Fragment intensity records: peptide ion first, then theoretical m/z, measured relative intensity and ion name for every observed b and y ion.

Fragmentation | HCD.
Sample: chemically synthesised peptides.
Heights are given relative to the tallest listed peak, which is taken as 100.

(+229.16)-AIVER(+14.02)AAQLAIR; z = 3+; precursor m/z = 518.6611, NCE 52
175.119 100 = y1
288.203 10 = y2
301.207 80 = b1
359.240 11 = y3
406.763 7 = b5^2+
414.291 75 = b2
442.282 6 = b6^2+
456.791 3 = y8^2+
472.324 11 = y4
477.800 10 = b7^2+
513.360 34 = b3
541.830 20 = b8^2+
598.372 5 = b9^2+
600.383 8 = y5
642.402 16 = b4
671.420 14 = y6
742.457 14 = y7
1082.652 4 = b8

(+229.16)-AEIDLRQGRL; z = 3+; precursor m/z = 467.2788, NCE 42
132.102 3 = y1
288.203 1 = y2
301.207 17 = b1
315.196 100 = y5^2+
345.224 5 = y3
371.738 33 = y6^2+
429.251 3 = y7^2+
430.250 46 = b2
473.283 21 = y4
543.334 9 = b3
556.817 2 = b8^2+
629.384 1 = y5
658.361 39 = b4
771.445 1 = b5

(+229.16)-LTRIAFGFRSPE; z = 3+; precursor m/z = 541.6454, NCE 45
148.060 5 = y1
245.113 100 = y2
300.705 34 = b3^2+
332.145 13 = y3
343.254 49 = b1
357.247 2 = b4^2+
392.766 8 = b5^2+
444.302 23 = b2
466.300 6 = b6^2+
488.246 5 = y4
494.811 41 = b7^2+
568.345 21 = b8^2+
590.317 5 = y10^2+
600.403 4 = b3
635.315 8 = y5
640.841 4 = y11^2+
692.336 42 = y6
839.405 27 = y7
910.442 27 = y8
988.614 4 = b7
1023.526 12 = y9

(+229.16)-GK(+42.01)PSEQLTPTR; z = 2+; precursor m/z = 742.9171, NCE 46
175.119 59 = y1
276.167 5 = y2
287.192 48 = b1
294.179 1 = y5^2+
373.219 28 = y3
457.297 100 = b2
474.267 6 = y4
554.350 2 = b3
587.351 4 = y5
641.382 13 = b4
715.410 6 = y6
770.425 19 = b5
844.452 2 = y7
898.483 12 = b6
931.484 2 = y8
1011.567 2 = b7
1028.537 7 = y9

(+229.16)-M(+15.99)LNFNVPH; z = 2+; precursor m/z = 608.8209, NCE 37
156.077 65 = y1
253.130 100 = y2
352.198 2 = y3
377.206 9 = b1
490.290 6 = b2
604.333 17 = b3
751.401 11 = b4
865.444 31 = b5
964.512 7 = b6

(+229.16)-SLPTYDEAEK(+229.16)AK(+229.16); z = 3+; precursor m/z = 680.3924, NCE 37
317.202 92 = b1
376.276 31 = y1
402.789 32 = y3^2+
430.286 100 = b2
447.313 29 = y2
467.310 10 = y4^2+
502.829 30 = y5^2+
527.339 2 = b3
567.350 58 = y6^2+
624.864 7 = y7^2+
628.387 11 = b4
706.395 8 = y8^2+
756.919 8 = y9^2+
791.450 4 = b5
796.932 9 = b10^2+
804.571 7 = y3
805.445 52 = y10^2+
832.451 4 = b11^2+
861.988 5 = y11^2+
906.477 28 = b6
1004.650 4 = y5
1035.520 5 = b7
1106.557 2 = b8
1133.693 2 = y6
1235.599 3 = b9
1248.720 2 = y7

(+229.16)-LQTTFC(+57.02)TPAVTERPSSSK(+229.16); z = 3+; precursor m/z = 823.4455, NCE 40
343.254 77 = b1
376.276 100 = y1
445.766 15 = y6^2+
463.308 37 = y2
471.313 52 = b2
510.288 7 = y7^2+
550.340 14 = y3
572.361 24 = b3
637.372 16 = y4
673.408 43 = b4
694.391 23 = y11^2+
734.425 89 = y5
744.915 8 = y12^2+
820.477 23 = b5
824.930 7 = y13^2+
890.526 11 = y6
898.464 7 = y14^2+
948.988 8 = y15^2+
980.507 22 = b6
999.512 14 = y16^2+
1003.514 8 = b16^2+
1063.541 16 = y17^2+
1081.555 31 = b7
1120.616 18 = y8
1249.645 13 = b9
1290.721 7 = y10
1387.774 34 = y11
1488.822 19 = y12
1648.853 9 = y13